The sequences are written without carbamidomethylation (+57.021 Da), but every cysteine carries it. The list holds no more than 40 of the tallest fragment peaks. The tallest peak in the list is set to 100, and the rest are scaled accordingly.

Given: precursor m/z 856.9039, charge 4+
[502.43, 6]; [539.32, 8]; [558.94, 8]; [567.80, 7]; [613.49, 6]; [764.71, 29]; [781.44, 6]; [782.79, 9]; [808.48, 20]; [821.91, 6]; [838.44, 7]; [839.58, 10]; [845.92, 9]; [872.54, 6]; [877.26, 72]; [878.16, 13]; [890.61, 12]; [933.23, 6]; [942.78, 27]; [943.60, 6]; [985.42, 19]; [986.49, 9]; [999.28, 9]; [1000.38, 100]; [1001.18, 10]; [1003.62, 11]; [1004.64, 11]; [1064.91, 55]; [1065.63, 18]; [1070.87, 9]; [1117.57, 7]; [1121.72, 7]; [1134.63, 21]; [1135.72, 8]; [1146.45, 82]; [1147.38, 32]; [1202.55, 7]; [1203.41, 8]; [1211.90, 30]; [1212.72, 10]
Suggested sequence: QTVTSLMEIMYEDMPQNLAEQYEIYKEK
Probability: 0.90
PTMs: none; Formula: C150H234N34O51S3; Monoisotopic mass: 3423.5924 Da; From protein: Pyruvate dehydrogenase E1 component subunit alpha (pdhA, P60089); Protein positions: 340-367; Organism: Staphylococcus aureus
Annotation:
[502.43, 6] [b9++]; [539.32, 8] [?]; [558.94, 8] [?]; [567.80, 7] [?]; [613.49, 6] [b6-NH3]; [764.71, 29] [y12++ or y18+++]; [781.44, 6] [?]; [782.79, 9] [?]; [808.48, 20] [y19+++]; [821.91, 6] [?]; [838.44, 7] [?]; [839.58, 10] [?]; [845.92, 9] [y20+++]; [872.54, 6] [b8-H2O]; [877.26, 72] [y14++]; [878.16, 13] [?]; [890.61, 12] [b8]; [933.23, 6] [?]; [942.78, 27] [y15++]; [943.60, 6] [?]; [985.42, 19] [?]; [986.49, 9] [?]; [999.28, 9] [?]; [1000.38, 100] [y16++]; [1001.18, 10] [?]; [1003.62, 11] [b9]; [1004.64, 11] [?]; [1064.91, 55] [y17++]; [1065.63, 18] [?]; [1070.87, 9] [?]; [1117.57, 7] [b10-NH3]; [1121.72, 7] [?]; [1134.63, 21] [b10]; [1135.72, 8] [b10 isotope]; [1146.45, 82] [y18++]; [1147.38, 32] [?]; [1202.55, 7] [y19-H2O++]; [1203.41, 8] [?]; [1211.90, 30] [y19++]; [1212.72, 10] [?]

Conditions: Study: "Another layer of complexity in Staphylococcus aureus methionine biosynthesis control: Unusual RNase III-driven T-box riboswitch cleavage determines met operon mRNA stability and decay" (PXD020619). Organism of origin: Staphylococcus aureus subsp. aureus str. Newman. The sample: strain: Newman; material: cells; medium: chemically defined medium without methionine; treatment: methionine addition after methionine deprivation; dose: 10 mM methionine. Proteins were subjected to digestion with trypsin. Fragment m/z values are accurate only to about 0.5.